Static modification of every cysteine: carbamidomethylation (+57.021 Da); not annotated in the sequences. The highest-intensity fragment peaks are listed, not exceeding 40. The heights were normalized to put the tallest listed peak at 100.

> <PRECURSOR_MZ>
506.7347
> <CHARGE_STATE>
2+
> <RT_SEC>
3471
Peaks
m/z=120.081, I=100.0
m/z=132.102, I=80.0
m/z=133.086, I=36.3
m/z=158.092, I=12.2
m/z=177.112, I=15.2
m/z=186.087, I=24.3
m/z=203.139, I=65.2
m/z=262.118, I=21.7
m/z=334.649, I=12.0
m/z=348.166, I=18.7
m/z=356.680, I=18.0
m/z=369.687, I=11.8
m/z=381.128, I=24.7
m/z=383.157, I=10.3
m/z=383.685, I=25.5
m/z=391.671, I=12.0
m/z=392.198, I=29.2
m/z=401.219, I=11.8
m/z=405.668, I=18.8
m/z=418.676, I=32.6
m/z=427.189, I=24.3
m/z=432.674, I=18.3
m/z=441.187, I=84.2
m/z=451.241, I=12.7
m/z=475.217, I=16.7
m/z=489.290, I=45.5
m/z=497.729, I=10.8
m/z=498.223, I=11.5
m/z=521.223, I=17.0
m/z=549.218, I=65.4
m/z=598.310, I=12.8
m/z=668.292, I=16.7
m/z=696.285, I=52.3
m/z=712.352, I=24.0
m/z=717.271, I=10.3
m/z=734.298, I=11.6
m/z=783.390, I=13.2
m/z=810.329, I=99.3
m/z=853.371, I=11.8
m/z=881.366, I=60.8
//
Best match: GRS(+79.97)PAFNAL - confident
Elemental formula: C41H66N13O15P; Theoretical neutral mass: 1011.4539 Da; Explained intensity: 75%; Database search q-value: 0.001; Peptide ends: one end was not made by the enzyme; Residues the ladder does not order: G1-S3, P4-A5
Assignments: 120.081 (imm(F)), 132.102 (y1), 158.092 (internal NA-CO), 186.087 (internal NA), 203.139 (y2), 262.118 (internal FN), 356.680 (b7-H3PO4^2), 381.128 (b3), 392.198 (b8-H3PO4^2), 405.668 (b7^2), 432.674 (b8-NH3^2), 441.187 (b8^2), 451.241 (b5-H3PO4), 497.729 (parent-H2O^2), 498.223 (parent-NH3^2), 521.223 (a5), 549.218 (b5), 598.310 (b6-H3PO4), 668.292 (a6), 696.285 (b6), 712.352 (b7-H3PO4), 783.390 (b8-H3PO4), 810.329 (b7), 853.371 (a8), 881.366 (b8)

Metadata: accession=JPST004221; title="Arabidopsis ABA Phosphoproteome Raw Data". Organism of origin: Arabidopsis thaliana. Enzyme: trypsin. Mass spectrometer: Q Exactive. Fragmentation method: HCD.